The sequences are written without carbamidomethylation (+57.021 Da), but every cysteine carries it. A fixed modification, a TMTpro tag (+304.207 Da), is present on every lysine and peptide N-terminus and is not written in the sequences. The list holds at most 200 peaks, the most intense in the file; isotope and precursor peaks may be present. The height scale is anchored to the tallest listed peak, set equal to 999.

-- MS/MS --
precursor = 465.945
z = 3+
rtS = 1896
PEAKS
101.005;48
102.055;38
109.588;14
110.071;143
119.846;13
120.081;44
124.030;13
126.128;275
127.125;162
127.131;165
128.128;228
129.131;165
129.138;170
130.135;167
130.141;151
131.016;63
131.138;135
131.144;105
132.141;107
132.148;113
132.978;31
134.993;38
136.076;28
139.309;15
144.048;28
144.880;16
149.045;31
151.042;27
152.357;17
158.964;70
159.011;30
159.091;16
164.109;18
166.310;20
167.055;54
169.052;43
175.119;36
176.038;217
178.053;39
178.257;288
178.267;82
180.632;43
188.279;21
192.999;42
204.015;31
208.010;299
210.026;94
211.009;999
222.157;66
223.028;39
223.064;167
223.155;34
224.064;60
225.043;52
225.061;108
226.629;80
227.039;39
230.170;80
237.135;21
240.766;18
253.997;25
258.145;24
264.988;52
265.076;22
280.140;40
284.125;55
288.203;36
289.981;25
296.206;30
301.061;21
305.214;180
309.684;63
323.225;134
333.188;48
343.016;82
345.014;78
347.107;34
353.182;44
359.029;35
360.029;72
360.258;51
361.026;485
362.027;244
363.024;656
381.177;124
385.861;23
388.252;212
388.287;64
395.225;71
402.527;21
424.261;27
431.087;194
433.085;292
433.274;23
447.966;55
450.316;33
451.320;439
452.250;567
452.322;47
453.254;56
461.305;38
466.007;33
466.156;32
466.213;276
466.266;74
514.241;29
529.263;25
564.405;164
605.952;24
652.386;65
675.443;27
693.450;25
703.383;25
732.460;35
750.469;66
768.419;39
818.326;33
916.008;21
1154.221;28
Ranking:
1. M[+15.9949]PPGEIK (secure)
Modified residues: oxidation on M1; Monoisotopic mass: 1394.8089 Da; Explained intensity: 32%; Backbone bonds with an ion: 6 of 6; Protein match: NADH dehydrogenase [ubiquinone] iron-sulfur protein 2, mitochondrial (Ndufs2, Q91WD5); Protein's organism: Mus musculus
Assignments: 452.250 b1 | 451.320 y1 | 126.128 reporter | 128.128 reporter | 305.214 whole tag | 129.138 reporter | 130.135 reporter | 127.131 reporter | 129.131 reporter | 564.405 y2 | 127.125 reporter | 130.141 reporter | 131.138 reporter | 132.148 reporter | 132.141 reporter | 131.144 reporter | 750.469 y4 | 453.254 b1 iso1 | 452.322 y1 iso1 | 768.419 b5-64 | 102.055 imm E | 732.460 y4-18 | 424.261 y5^2 | 675.443 y3-18 | 693.450 y3 | 703.383 b4

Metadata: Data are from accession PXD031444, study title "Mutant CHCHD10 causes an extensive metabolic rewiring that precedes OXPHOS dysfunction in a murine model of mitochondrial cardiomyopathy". The biological material was derived from Mus musculus. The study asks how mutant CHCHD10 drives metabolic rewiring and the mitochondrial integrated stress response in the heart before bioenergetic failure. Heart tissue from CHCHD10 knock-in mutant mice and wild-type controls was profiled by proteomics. Recorded for this sample: material: heart. Digestion: trypsin. Fragmentation: HCD; instrument: Orbitrap Fusion Lumos.